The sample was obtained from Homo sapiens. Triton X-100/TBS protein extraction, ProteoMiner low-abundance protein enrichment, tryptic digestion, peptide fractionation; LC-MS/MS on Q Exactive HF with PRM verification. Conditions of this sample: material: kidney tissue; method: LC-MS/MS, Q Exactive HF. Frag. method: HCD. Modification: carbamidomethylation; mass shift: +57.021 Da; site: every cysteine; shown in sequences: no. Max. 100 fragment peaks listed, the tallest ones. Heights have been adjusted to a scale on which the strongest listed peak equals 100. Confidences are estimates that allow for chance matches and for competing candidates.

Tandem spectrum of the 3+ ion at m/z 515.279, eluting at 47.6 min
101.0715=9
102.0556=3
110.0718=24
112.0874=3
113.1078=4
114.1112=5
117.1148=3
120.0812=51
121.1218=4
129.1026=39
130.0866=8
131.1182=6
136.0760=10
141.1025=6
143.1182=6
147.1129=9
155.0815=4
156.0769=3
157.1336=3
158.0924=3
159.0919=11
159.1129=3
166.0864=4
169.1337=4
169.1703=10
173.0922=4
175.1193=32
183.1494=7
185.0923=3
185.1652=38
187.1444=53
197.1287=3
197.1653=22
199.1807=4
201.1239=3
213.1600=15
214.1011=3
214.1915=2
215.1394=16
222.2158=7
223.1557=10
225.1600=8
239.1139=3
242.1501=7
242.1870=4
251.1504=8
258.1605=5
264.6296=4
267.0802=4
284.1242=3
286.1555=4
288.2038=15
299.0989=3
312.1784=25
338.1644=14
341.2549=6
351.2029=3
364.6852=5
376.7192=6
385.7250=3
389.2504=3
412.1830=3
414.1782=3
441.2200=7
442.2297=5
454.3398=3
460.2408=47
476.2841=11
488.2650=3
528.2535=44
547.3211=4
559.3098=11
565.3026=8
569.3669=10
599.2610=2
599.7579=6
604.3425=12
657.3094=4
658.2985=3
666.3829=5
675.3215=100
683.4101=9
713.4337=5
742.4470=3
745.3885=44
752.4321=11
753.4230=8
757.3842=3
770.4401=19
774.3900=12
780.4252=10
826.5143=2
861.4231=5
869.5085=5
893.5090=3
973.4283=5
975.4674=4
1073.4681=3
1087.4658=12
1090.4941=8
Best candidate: KIVLDNSVFSEHR [0.99]
Mods: none | Monoisotopic mass: 1542.8154 Da | Matched intensity: 48% | Cleavages seen: 11 of 12 | Measured neutral mass: 1542.815 Da | Order taken from the database: K1-I2
Fragment ions: 675.32 (y5), 120.08 (imm F), 528.25 (y4), 185.17 (int(IV-CO)), 175.12 (y1), 312.18 (y2), 110.07 (imm H), 770.44 (b7), 213.16 (int(IV)), 338.16 (y5^2+), 774.39 (y6), 752.43 (b7-H2O), 569.37 (b5), 683.41 (b6), 1090.49 (y9), 753.42 (b7-NH3), 225.16 (b2-NH3), 441.22 (y3), 376.72 (b7-H2O^2+), 341.25 (b3), 442.23 (int(VLDN)), 666.38 (b6-NH3), 861.42 (y7), 869.51 (b8), 975.47 (y8), 242.19 (b2), 657.31 (y5-H2O), 264.63 (y4^2+), 454.34 (b4), 742.45 (a7), 102.06 (imm E), 158.09 (y1-NH3), 1073.47 (y9-NH3), 658.30 (y5-NH3), 385.73 (b7^2+), 112.09 (imm R-NH3), 214.19 (a2)